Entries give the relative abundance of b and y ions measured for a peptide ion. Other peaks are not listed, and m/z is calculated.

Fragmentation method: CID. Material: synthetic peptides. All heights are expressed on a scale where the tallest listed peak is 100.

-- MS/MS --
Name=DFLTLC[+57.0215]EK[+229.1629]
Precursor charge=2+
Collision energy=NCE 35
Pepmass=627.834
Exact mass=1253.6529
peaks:
263.103   11 (b2)
376.276   50 (y1)
389.720   4 (y4 2+)
440.244   12 (y5 2+)
477.234   21 (b4)
496.786   23 (y6 2+)
505.318   33 (y2)
570.320   2 (y7 2+)
590.318   23 (b5)
665.349   100 (y3)
750.349   12 (b6)
778.433   35 (y4)
879.392   51 (b7)
992.565   3 (y6)

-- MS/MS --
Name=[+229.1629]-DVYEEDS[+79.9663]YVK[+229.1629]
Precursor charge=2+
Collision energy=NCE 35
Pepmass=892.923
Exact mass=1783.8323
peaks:
345.197   36 (b1)
376.276   71 (y1)
444.266   24 (b2)
460.720   6 (y5 2+)
475.344   16 (y2)
589.763   2 (y7 2+)
607.329   27 (b3)
638.407   66 (y3)
671.294   3 (y8 2+)
720.828   5 (y9 2+)
736.371   40 (b4)
805.406   49 (y4)
865.414   53 (b5)
920.433   11 (y5)
980.441   100 (b6)
1049.475   56 (y6)
1178.518   4 (y7)
1310.503   2 (b8)
1341.581   11 (y8)
1409.571   27 (b9)
1440.650   10 (y9)

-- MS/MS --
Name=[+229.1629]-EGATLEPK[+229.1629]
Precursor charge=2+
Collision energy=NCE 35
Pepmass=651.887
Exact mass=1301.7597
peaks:
358.231   3 (y4 2+)
359.213   11 (b1)
376.276   17 (y1)
416.234   7 (b2)
472.784   6 (y7 2+)
473.328   100 (y2)
487.271   14 (b3)
588.319   21 (b4)
602.371   13 (y3)
701.403   20 (b5)
715.455   12 (y4)
816.503   13 (y5)
830.446   76 (b6)
887.540   5 (y6)
927.498   5 (b7)
944.561   16 (y7)

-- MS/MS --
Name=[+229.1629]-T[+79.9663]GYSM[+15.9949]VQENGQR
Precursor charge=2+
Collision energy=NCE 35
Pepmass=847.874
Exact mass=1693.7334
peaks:
303.178   5 (y2)
360.199   20 (y3)
411.184   67 (b1)
468.206   3 (b2)
474.242   40 (y4)
603.284   31 (y5)
614.275   2 (y10 2+)
631.269   31 (b3)
642.786   2 (y11 2+)
718.301   8 (b4)
731.343   32 (y6)
830.411   100 (y7)
865.336   5 (b5)
964.405   20 (b6)
977.447   12 (y8)
1064.479   23 (y9)
1092.463   12 (b7)
1221.506   48 (b8)
1227.542   5 (y10)
1284.564   73 (y11)
1335.549   7 (b9)
1520.629   3 (b11)

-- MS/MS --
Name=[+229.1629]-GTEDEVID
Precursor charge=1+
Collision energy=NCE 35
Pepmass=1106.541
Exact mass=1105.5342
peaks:
388.239   2 (b2)
517.282   9 (b3)
632.309   62 (b4)
761.352   75 (b5)
860.420   100 (b6)
973.504   96 (b7)

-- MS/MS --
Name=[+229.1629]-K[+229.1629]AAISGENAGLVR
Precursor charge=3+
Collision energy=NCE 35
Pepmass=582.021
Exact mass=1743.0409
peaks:
175.119   5 (y1)
274.187   2 (y2)
294.218   11 (b1 2+)
329.736   23 (b2 2+)
365.255   68 (b3 2+)
387.271   1 (y3)
408.222   19 (y8 2+)
421.797   39 (b4 2+)
444.293   7 (y4)
451.738   6 (y9 2+)
465.313   26 (b5 2+)
493.824   11 (b6 2+)
515.330   7 (y5)
543.799   1 (y11 2+)
558.345   21 (b7 2+)
587.428   2 (b1)
615.366   28 (b8 2+)
629.373   18 (y6)
650.885   13 (b9 2+)
658.465   3 (b2)
679.396   100 (b10 2+)
729.502   4 (b3)
735.938   31 (b11 2+)
758.416   15 (y7)
785.472   16 (b12 2+)
815.437   16 (y8)
842.586   3 (b4)
902.469   34 (y9)
1015.553   11 (y10)
1086.590   5 (y11)
1115.682   1 (b7)
1157.627   5 (y12)

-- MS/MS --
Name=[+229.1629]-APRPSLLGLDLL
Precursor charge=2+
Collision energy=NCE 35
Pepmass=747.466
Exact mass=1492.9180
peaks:
301.207   2 (b1)
482.811   2 (b7 2+)
511.321   2 (b8 2+)
554.361   4 (b3)
567.863   4 (b9 2+)
625.377   100 (b10 2+)
681.919   25 (b11 2+)
738.446   5 (b5)
964.614   2 (b7)
1021.636   1 (b8)
1134.720   2 (b9)
1193.725   5 (y11)
1249.747   2 (b10)

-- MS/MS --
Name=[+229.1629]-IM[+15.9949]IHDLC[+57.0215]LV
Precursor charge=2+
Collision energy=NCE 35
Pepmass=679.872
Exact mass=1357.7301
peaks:
231.170   1 (y2)
370.720   2 (b4 2+)
378.689   6 (y6 2+)
391.201   3 (y3)
428.233   16 (b5 2+)
484.775   26 (b6 2+)
490.290   1 (b2)
504.285   1 (y4)
564.791   100 (b7 2+)
603.374   3 (b3)
621.333   66 (b8 2+)
740.433   7 (b4)
756.371   2 (y6)
855.460   7 (b5)
968.544   13 (b6)
1128.574   1 (b7)

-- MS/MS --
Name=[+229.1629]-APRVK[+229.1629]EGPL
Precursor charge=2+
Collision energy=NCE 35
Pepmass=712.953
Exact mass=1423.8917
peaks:
229.155   1 (y2)
301.207   10 (b1)
505.847   10 (b5 2+)
554.361   5 (b3)
562.853   13 (y8 2+)
570.369   100 (b6 2+)
598.879   10 (b7 2+)
647.406   12 (b8 2+)
653.430   2 (b4)
772.477   5 (y5)
871.545   6 (y6)
1010.688   1 (b5)
1124.699   15 (y8)
1139.730   1 (b6)
1196.752   6 (b7)